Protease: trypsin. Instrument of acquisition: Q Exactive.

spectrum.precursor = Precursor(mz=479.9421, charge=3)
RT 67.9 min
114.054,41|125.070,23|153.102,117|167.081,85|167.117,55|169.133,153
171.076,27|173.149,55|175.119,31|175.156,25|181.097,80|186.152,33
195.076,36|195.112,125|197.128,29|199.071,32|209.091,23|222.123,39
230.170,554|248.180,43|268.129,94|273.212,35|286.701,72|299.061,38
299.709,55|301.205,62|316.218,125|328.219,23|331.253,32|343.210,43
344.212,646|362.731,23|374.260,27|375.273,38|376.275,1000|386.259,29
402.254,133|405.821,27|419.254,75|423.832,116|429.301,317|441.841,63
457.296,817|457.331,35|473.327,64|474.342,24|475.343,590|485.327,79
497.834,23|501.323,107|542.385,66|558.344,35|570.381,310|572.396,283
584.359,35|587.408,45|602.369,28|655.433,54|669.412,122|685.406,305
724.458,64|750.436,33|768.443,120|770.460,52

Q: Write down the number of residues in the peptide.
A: It contains 8 residues.

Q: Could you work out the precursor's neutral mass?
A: M = (m/z − 1.00728) × 3 = 1436.804 Da.

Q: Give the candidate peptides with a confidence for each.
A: (+229.16)-NLLDT(+79.97)PVK(+229.16) (confident, 99%)

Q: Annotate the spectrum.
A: y1 (376.275), y2 (475.343), y3 (572.396), y3++ (286.701), b1 (344.212), b2 (457.296), b3 (570.381), b4 (685.406), y2-H2O (457.331), y4-H3PO4 (655.433), y4-H3PO4++ (328.219), y5-H3PO4 (770.460), b5-H3PO4 (768.443), a1 (316.218), a2 (429.301), a3 (542.385), internal PV-CO (169.133), internal PV (197.128), whole tag (230.170)